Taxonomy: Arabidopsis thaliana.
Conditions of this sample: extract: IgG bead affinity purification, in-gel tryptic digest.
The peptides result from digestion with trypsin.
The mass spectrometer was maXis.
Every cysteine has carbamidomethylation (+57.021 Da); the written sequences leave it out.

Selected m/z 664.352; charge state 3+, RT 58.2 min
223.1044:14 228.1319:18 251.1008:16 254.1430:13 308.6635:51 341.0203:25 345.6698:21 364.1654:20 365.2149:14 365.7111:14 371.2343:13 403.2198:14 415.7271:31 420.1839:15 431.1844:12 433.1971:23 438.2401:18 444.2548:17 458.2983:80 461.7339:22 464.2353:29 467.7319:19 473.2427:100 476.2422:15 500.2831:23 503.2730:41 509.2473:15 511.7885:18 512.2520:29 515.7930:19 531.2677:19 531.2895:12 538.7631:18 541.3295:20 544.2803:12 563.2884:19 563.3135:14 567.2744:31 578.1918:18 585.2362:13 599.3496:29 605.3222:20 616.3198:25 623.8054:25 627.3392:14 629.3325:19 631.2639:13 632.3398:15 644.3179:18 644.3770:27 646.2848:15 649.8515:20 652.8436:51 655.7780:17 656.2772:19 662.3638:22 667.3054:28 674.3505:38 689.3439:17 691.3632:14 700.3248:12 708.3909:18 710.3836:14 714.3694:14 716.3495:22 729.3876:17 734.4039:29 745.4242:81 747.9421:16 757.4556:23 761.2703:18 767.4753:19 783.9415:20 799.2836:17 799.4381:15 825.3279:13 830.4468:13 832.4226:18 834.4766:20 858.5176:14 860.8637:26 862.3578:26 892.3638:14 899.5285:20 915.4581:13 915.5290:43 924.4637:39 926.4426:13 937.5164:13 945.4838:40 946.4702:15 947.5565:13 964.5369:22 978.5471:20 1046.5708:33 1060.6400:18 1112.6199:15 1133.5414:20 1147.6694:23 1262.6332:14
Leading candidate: HLLHDLTDMGLWTPTLK
Confidence: 98%
Other contenders: none
PTMs: none; Bond coverage: 8 of 16; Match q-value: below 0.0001; Order not shown by the fragments: H1-D5, W12-T13, P14-K17
Peak annotations: 308.6635 is b5++; 415.7271 is b7++; 458.2983 is y4+; 464.2353 is b8-H2O++; 473.2427 is b8++; 538.7631 is b9++; 541.3295 is y5-H2O+; 567.2744 is b10++; 616.3198 is b5+; 745.4242 is y6+; 830.4468 is b7+; 915.5290 is y8+; 945.4838 is b8+; 1046.5708 is y9+; 1133.5414 is b10+; 1262.6332 is y11+